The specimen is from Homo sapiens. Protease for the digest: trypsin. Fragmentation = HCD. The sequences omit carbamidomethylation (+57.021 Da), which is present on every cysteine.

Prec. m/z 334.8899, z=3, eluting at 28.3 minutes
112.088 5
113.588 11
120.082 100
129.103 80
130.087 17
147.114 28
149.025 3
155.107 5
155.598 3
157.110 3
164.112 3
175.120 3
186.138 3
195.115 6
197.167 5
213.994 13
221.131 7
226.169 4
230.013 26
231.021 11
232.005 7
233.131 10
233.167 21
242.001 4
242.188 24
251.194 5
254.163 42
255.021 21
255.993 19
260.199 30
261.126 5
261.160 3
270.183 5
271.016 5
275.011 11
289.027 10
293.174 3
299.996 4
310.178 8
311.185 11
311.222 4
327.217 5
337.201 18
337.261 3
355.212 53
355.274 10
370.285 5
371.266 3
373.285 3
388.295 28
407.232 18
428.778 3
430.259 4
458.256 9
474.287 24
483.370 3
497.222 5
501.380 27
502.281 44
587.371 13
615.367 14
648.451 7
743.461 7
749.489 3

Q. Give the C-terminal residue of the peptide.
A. Lysine, K.

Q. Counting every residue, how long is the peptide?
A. It has 8 residues.

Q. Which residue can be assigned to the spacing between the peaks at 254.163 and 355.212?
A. The residue matching the gap of 101.049 is threonine (T), residue mass 101.048.

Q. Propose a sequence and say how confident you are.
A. RPTFLKIK (prob. 99%)

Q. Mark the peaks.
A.
  120.082 immonium F
  129.103 y(1)-18
  355.212 b(3)
  502.281 b(4)
  254.163 b(2)
  260.199 y(2)
  388.295 y(3)
  147.114 y(1)
  501.380 y(4)
  242.188 y(2)-18
  474.287 a(4)
  233.167 FL-28 internal
  337.201 b(3)-18
  130.087 y(1)-17
  615.367 b(5)
  587.371 a(5)
  355.274 LKI internal
  648.451 y(5)
  743.461 b(6)
  327.217 a(3)
  370.285 y(3)-18
  251.194 y(4)(2+)
  112.088 immonium R-17
  226.169 a(2)
  428.778 b(7)(2+)
  261.160 FL internal
  186.138 y(3)-17(2+)
  483.370 y(4)-18
  371.266 y(3)-17

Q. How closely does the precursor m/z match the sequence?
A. With a calculated m/z of 334.8868, the error comes to +9.2 ppm.

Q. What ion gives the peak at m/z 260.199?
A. The annotation at m/z 260.199 is y(2), which stands for the last 2 residues (IK), charge 1+.